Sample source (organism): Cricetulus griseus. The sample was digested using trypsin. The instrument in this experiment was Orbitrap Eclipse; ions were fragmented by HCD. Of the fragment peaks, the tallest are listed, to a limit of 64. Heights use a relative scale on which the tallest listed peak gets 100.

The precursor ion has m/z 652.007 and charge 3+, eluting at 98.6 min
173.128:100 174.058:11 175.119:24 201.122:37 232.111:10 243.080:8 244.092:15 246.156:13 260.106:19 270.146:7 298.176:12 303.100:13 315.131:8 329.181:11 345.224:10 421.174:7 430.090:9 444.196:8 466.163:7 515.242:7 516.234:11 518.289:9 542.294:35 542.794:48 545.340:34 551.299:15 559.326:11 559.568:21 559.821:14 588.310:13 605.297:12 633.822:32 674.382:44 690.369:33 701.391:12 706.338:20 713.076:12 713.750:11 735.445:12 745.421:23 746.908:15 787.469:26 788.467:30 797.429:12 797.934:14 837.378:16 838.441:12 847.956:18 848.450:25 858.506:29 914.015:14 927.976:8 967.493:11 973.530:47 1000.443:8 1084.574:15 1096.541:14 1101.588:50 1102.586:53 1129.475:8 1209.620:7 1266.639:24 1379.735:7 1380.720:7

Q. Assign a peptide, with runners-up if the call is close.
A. VC[+57.0215]TTLLGLEEHLNALDR (very high)

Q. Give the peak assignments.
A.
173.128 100 ?
174.058 11 ?
175.119 24 y1
201.122 37 ?
232.111 10 a2
243.080 8 ?
244.092 15 ?
246.156 13 ?
260.106 19 b2
270.146 7 ?
298.176 12 ?
303.100 13 ?
315.131 8 ?
329.181 11 ?
345.224 10 ?
421.174 7 ?
430.090 9 ?
444.196 8 b4-H2O
466.163 7 ?
515.242 7 ?
516.234 11 ?
518.289 9 ?
542.294 35 ?
542.794 48 ?
545.340 34 ?
551.299 15 ?
559.326 11 ?
559.568 21 ?
559.821 14 ?
588.310 13 y5
605.297 12 ?
633.822 32 y11(2+)
674.382 44 ?
690.369 33 y12(2+)
701.391 12 y6
706.338 20 ?
713.076 12 ?
713.750 11 ?
735.445 12 ?
745.421 23 ?
746.908 15 y13(2+)
787.469 26 ?
788.467 30 ?
797.429 12 y14(2+)
797.934 14 y14(2+) M+1
837.378 16 ?
838.441 12 y7
847.956 18 y15(2+)
848.450 25 y15(2+) M+1
858.506 29 ?
914.015 14 ?
927.976 8 y16(2+)
967.493 11 y8
973.530 47 ?
1000.443 8 ?
1084.574 15 ?
1096.541 14 y9
1101.588 50 ?
1102.586 53 ?
1129.475 8 ?
1209.620 7 y10
1266.639 24 y11
1379.735 7 y12
1380.720 7 ?
Probably mixed in: TVQDALESLVAR (2+, m/z 651.36): 201.122 b2 | 246.156 y2 | 329.181 b3 | 345.224 y3 | 515.242 b5 | 545.340 y5 | 674.382 y6 | 787.469 y7 | 858.506 y8 | 973.530 y9 | 1101.588 y10